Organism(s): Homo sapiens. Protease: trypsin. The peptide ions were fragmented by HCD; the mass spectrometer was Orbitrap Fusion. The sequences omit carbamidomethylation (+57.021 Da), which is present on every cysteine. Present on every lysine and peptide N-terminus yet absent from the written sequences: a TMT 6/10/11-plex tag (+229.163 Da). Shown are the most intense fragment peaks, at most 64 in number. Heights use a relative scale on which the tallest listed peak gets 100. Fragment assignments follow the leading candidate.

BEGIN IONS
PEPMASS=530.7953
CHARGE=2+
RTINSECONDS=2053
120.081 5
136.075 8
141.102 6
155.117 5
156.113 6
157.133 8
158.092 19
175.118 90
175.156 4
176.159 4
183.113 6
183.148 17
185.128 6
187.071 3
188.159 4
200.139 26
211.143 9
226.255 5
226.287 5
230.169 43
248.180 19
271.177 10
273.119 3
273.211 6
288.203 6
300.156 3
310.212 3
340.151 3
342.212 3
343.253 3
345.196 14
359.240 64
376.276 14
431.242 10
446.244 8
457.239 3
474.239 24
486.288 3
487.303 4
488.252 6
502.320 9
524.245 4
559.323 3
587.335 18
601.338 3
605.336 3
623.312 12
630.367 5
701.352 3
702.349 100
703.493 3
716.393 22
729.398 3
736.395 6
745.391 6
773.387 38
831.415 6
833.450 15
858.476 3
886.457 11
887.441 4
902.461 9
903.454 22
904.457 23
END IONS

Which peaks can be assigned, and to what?
175.118 = y1 +R; 288.203 = y2 +L; 359.240 = y3 +A; 716.393 = y6 +ELD; 345.196 = b1 +D; 474.239 = b2 +E; 702.349 = b4 +LD; 773.387 = b5 +A; 158.092 = y1-NH3; 271.177 = y2-NH3; 342.212 = y3-NH3; 457.239 = y4-NH3; 446.244 = a2; 559.323 = a3; 745.391 = a5; 157.133 = int AL-CO; 185.128 = int AL; 187.071 = int DA; 300.156 = int LDA; 230.169 = intact tag

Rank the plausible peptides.
- DELDALR | 0.99

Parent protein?
Girdin (CCDC88A, Q3V6T2), residues 310 to 316.

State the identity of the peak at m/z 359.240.
That peak, m/z 359.240, is y3: the last 3 residues (ALR), charge 1+.

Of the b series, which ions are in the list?
b1, b2, b4 and b5.

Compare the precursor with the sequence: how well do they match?
The calculated m/z is 530.7954, so the error is -0.3 ppm.